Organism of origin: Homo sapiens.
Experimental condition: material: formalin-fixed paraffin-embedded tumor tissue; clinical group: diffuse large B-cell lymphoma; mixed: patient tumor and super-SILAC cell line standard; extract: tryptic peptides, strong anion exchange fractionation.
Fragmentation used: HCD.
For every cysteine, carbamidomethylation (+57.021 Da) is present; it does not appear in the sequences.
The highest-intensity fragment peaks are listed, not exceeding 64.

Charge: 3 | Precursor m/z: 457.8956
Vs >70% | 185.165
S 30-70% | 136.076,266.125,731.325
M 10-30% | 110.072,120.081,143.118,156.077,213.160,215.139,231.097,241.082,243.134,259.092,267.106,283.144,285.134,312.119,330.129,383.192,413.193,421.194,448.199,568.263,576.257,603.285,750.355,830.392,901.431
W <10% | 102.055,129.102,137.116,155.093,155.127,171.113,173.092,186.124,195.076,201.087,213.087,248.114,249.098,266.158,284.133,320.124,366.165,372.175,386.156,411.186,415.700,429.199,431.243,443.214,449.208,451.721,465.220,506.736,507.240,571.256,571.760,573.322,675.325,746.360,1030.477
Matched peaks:
| m/z | ion |
|---|---|
| 185.165 | a2 |
| 136.076 | immonium Y |
| 731.325 | y5 |
| 266.125 | y2-H2O |
| 421.194 | y3 |
| 259.092 | internal EE |
| 120.081 | immonium F |
| 231.097 | internal EE-CO |
| 568.263 | y4 |
| 110.072 | immonium H |
| 330.129 | internal EEA |
| 312.119 | internal EEA-H2O |
| 213.160 | b2 |
| 241.082 | internal EE-H2O |
| 243.134 | internal IE |
| 215.139 | internal IE-CO |
| 156.077 | y1 |
| 267.106 | y2-NH3 |
| 901.431 | y7 |
| 576.257 | internal YFHQ |
| 830.392 | y6 |
| 448.199 | internal YFH |
| 413.193 | internal FHQ |
| 285.134 | internal FH |
| 143.118 | internal AV-CO |
| 284.133 | y2 |
| 201.087 | internal EA |
| 102.055 | immonium E |
| 366.165 | y5(2+) |
| 571.760 | y9-H2O(2+)+i |
| 1030.477 | y8 |
| 571.256 | y9-H2O(2+) |
| 372.175 | internal IEE |
| 429.199 | internal EEAV |
| 173.092 | internal EA-CO |
| 415.700 | y6(2+) |
| 443.214 | internal IEEA |
| 171.113 | internal AV |
| 507.240 | y8-H2O(2+)+i |
| 506.736 | y8-H2O(2+) |
Candidate sequences:
1. VIEEAVYFHQH	very strong, 99%
Formula: C64H90N16O18
Theoretical neutral mass: 1370.6619 Da
From protein: Lymphocyte antigen 75 (LY75, O60449)
Position in protein: 1365-1375
Protein's organism: Homo sapiens
Residues the ladder does not order: V1-I2